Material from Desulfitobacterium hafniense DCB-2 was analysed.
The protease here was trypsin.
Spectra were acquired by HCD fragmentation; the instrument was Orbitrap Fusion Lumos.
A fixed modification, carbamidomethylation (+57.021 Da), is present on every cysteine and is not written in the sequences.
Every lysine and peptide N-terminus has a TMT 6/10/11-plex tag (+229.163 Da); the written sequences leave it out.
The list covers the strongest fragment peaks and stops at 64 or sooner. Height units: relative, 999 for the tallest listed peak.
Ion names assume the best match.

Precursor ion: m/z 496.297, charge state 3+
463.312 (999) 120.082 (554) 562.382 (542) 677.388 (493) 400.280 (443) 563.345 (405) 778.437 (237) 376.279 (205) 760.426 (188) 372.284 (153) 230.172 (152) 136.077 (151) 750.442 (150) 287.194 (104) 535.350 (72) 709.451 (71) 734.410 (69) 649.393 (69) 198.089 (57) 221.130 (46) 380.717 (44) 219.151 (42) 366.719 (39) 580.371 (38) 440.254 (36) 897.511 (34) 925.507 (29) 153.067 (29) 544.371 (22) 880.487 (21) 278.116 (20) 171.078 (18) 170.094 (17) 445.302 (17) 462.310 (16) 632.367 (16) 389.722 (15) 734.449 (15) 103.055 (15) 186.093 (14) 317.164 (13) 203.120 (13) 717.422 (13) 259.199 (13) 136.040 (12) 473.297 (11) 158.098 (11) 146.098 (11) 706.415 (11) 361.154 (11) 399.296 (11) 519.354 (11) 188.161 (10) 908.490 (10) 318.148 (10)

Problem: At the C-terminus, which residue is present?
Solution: K, that is, lysine.

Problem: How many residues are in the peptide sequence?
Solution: It contains 9 residues.

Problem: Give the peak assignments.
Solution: y1 +K (376.279), y2 +S (463.312), y3 +V (562.382), y4 +F (709.451), b1 +G (287.194), b2 +I (400.280), b3 +Y (563.345), b4 +N (677.388), b5 +T (778.437), b6 +F (925.507), y2-H2O (445.302), y3-H2O (544.371), b5-H2O (760.426), a1 (259.199), a2 (372.284), a3 (535.350), a4 (649.393), a5 (750.442), a6 (897.511), internal-YN (278.116), immonium F (120.082), immonium Y (136.077), tag ion (230.172)

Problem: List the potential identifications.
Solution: GIYNTFVSK
Chance of being right: 0.99
Other contenders: none close